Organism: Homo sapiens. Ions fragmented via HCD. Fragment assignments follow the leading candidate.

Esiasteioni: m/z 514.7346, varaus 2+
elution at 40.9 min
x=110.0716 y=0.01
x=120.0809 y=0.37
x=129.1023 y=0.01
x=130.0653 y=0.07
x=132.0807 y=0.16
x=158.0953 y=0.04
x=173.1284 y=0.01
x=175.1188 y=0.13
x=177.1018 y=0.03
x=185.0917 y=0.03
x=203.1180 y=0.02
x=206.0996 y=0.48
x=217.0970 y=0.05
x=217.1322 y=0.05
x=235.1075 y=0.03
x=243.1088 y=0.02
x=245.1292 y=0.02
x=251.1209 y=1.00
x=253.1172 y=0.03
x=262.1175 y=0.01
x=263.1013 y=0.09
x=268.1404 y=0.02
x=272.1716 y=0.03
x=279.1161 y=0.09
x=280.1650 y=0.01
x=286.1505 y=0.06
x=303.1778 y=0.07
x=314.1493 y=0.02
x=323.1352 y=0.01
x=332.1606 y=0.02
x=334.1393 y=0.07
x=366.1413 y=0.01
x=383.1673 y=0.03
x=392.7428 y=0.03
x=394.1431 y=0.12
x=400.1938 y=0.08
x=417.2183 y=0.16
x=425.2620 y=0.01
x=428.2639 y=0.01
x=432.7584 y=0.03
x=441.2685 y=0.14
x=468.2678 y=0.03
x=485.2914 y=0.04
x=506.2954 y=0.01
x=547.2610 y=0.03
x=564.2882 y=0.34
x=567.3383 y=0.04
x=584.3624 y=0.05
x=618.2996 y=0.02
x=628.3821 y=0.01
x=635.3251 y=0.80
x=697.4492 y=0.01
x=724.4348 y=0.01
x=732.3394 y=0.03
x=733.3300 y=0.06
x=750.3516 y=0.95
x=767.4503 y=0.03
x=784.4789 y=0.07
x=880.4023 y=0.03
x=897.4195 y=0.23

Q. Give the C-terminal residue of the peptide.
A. That is arginine (R).

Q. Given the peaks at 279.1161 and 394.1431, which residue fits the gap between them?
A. Here the gap is 115.0270, a match for aspartate (D) with its residue mass of 115.0269.

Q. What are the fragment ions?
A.
251.1209  a2
750.3516  y6
635.3251  y5
120.0809  imm F
564.2882  y4
897.4195  y7
417.2183  y3
175.1188  y1
394.1431  b3
263.1013  internal FD
279.1161  b2
400.1938  y3-NH3
334.1393  internal FDA
303.1778  y2
733.3300  y6-NH3
286.1505  y2-NH3
547.2610  y4-NH3
235.1075  internal FD-CO
732.3394  y6-H2O
618.2996  y5-NH3
243.1088  internal NQ
262.1175  internal FN

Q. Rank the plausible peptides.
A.
1) MFDAFNQR [firm]

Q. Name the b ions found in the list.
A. b2 and b3.

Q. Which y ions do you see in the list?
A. y1, y2, y3, y4, y5, y6 and y7.